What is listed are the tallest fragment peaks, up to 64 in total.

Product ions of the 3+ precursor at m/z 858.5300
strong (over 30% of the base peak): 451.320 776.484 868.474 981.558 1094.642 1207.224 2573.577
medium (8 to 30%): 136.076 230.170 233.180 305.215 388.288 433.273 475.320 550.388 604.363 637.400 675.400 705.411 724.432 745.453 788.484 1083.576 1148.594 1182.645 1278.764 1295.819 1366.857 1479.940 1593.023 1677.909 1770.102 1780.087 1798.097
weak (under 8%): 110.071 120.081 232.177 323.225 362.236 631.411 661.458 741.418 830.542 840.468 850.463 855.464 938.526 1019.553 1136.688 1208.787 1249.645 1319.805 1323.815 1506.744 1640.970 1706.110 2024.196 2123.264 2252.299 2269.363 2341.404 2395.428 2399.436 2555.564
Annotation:
451.32  y1 +K(tmtpro)
550.39  y2 +V
776.48  y4 +PE
1208.79  y5 +K(tmtpro)
1295.82  y6 +S
1366.86  y7 +A
1479.94  y8 +I
1593.02  y9 +I
1706.11  y10 +L
362.24  b1 +(tmtpro)-G
475.32  b2 +I
604.36  b3 +E
705.41  b4 +T
868.47  b5 +Y
981.56  b6 +L
1094.64  b7 +I
1278.76  b9 +IA
1798.10  b11 +SK(tmtpro)
2024.20  b13 +PE
2123.26  b14 +V
850.46  b5-H2O
1780.09  b11-H2O
1770.10  a11
2573.58  precursor
136.08  Imm-Y
305.22  intact tag
Plausible peptides: {"(tmtpro)-GIETYLIIASK(tmtpro)PEVK(tmtpro)": "99%"}
Modifications: a TMTpro tag on the N-terminus, a TMTpro tag on K11 and a TMTpro tag on K15; Chemical formula: C101[13C]21H204N20[15N]6O32; Calculated monoisotopic mass: 2572.5662 Da; Share of listed intensity explained: 63%; Protein: Adenylate cyclase type 3 (Adcy3, P21932); Residues: 486-500; Protein's organism: Rattus norvegicus; Precursor neutral mass: 2572.568 Da; Stretches of unproven order: P12-E13

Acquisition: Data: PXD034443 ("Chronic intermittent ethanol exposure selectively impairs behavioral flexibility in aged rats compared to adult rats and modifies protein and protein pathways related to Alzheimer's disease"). Derived from Rattus norvegicus. Sample conditions: material: hippocampus; time: aged (70 weeks old at start); tmt mix: ethanol gavage and water gavage rats; fraction: 16. The peptides come from proteins digested with trypsin. MS instrument: Q Exactive HF.